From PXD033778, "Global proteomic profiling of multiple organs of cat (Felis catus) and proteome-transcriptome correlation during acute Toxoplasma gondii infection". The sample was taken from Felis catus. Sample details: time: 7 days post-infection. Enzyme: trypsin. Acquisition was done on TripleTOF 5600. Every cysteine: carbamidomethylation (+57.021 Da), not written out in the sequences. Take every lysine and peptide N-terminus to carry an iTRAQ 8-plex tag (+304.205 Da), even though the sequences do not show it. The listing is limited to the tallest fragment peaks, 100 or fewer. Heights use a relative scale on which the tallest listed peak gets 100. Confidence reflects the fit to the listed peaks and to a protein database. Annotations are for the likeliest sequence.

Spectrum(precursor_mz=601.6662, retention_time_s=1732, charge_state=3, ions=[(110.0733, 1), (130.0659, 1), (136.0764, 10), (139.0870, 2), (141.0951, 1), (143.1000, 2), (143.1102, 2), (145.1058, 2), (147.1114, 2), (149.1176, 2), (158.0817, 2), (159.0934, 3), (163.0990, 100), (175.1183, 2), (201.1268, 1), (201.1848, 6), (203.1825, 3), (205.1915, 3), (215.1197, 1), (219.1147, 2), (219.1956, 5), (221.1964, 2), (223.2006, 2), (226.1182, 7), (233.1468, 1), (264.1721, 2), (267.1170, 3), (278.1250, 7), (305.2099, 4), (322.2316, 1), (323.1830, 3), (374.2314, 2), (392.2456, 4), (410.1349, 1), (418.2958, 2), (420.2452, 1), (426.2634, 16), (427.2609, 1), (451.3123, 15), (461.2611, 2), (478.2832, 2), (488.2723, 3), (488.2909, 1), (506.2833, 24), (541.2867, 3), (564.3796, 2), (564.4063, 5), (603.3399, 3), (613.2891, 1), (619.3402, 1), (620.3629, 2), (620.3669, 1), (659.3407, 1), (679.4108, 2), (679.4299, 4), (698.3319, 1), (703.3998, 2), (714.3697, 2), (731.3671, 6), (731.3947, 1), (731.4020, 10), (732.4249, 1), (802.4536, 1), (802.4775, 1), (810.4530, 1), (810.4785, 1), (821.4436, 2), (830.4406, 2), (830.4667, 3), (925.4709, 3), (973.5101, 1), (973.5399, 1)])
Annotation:
- 451.31: y1 +K
- 564.41: y2 +I
- 679.43: y3 +D
- 810.48: y4 +M
- 973.54: y5 +Y
- 392.25: b1 +S
- 506.28: b2 +N
- 603.34: b3 +P
- 731.40: b4 +Q
- 830.47: b5 +V
- 488.27: b2-H2O
- 714.37: b4-NH3
- 478.28: a2
- 802.48: a5
- 136.08: Y immonium
Plausible peptides:
- SNPQVYMDIK, probability 0.99
Formula: C66[13C]14H131N19[15N]2O23S
Share of listed intensity explained: 27%
Cleavages seen: 9 of 9
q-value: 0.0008
Protein's organism: Felis catus
Precursor neutral mass: 1801.977 Da